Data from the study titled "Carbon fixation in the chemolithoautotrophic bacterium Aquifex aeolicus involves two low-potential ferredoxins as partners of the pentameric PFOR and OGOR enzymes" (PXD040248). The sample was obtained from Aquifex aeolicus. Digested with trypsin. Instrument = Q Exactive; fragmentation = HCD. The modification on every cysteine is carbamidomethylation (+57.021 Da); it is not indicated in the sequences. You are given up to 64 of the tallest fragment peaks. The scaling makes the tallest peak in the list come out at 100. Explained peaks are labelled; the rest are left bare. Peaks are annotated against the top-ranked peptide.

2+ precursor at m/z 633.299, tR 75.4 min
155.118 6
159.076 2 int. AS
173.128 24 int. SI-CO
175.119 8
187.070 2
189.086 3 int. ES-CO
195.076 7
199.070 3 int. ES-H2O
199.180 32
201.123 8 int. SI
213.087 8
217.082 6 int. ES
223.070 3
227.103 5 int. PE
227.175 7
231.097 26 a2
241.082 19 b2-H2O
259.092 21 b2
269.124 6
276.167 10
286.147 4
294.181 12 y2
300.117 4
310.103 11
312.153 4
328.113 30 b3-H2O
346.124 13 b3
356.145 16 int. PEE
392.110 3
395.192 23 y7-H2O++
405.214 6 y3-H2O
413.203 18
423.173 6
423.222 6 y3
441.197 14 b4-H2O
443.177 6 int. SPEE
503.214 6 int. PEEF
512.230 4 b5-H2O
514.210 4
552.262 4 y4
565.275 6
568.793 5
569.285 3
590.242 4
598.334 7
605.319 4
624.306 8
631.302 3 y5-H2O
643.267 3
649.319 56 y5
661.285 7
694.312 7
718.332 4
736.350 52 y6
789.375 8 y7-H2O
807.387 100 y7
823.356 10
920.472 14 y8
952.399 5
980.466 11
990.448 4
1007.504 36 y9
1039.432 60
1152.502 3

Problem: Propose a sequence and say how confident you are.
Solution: EESIASPEEFK [near certain]

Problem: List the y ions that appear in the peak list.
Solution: y2, y3, y4, y5, y6, y7, y8 and y9.

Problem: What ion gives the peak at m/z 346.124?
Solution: Identity of m/z 346.124: b3 - the first 3 residues (EES), charge 1+.

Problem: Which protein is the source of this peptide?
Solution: Small ribosomal subunit protein bS1 (rpsA, O67462), residues 9 to 19.